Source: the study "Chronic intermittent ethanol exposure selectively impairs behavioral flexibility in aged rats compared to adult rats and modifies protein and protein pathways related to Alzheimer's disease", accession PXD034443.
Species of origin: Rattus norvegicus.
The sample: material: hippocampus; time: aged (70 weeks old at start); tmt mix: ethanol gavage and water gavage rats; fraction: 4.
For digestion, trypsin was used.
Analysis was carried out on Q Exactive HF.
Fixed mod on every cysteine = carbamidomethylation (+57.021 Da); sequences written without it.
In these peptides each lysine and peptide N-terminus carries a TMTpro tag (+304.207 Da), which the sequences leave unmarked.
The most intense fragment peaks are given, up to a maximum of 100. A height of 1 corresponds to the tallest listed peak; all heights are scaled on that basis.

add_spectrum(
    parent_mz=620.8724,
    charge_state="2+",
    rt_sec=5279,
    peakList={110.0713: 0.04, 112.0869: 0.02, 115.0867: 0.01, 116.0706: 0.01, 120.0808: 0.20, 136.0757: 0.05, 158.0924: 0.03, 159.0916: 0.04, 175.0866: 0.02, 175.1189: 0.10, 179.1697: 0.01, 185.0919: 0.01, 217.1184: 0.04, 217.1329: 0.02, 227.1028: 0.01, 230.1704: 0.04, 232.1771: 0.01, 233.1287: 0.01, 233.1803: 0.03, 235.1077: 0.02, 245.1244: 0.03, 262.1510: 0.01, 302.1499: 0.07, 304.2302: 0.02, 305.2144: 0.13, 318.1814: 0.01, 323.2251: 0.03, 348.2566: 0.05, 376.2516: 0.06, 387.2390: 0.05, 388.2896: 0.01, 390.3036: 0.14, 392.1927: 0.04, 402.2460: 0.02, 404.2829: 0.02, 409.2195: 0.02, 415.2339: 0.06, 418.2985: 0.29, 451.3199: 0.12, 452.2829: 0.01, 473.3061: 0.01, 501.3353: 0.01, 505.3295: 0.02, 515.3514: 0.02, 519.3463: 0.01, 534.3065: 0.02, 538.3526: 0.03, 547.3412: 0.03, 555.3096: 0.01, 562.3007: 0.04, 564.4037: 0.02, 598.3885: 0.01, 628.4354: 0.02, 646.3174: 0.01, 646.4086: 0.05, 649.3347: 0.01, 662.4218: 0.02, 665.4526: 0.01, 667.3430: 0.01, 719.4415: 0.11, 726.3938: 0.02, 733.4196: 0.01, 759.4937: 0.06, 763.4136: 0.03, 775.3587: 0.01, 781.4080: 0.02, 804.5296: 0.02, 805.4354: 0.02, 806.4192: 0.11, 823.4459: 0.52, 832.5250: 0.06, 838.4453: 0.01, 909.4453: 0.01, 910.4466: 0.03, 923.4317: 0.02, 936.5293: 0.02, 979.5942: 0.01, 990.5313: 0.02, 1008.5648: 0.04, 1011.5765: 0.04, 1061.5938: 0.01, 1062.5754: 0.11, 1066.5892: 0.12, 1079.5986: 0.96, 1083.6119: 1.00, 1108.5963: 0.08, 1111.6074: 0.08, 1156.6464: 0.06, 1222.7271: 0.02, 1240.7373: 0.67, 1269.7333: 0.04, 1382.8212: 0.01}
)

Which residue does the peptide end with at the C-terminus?
Arginine, written R.

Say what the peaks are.
112.0869 Imm-R-NH3; 120.0808 Imm-F; 158.0924 y(1)-NH3; 175.1189 y(1); 245.1244 y(2)-NH3; 262.1510 y(2); 302.1499 int(PFG); 305.2144 whole tag; 318.1814 int(FGI); 390.3036 a(1); 392.1927 y(3)-NH3; 409.2195 y(3); 415.2339 int(PFGI); 418.2985 b(1); 515.3514 b(2); 562.3007 y(5)-NH3; 649.3347 int(PFGIFS); 662.4218 b(3); 719.4415 b(4); 726.3938 y(6); 804.5296 a(5); 805.4354 y(7)-H2O; 806.4192 y(7)-NH3; 823.4459 y(7); 832.5250 b(5); 979.5942 b(6); 1240.7373 prec

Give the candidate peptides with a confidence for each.
IPFGIFSR [99%]

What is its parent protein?
Leucine-rich repeat protein SHOC-2 (Shoc2, Q6AYI5), residues 370 to 377.

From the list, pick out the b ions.
b1, b2, b3, b4, b5 and b6.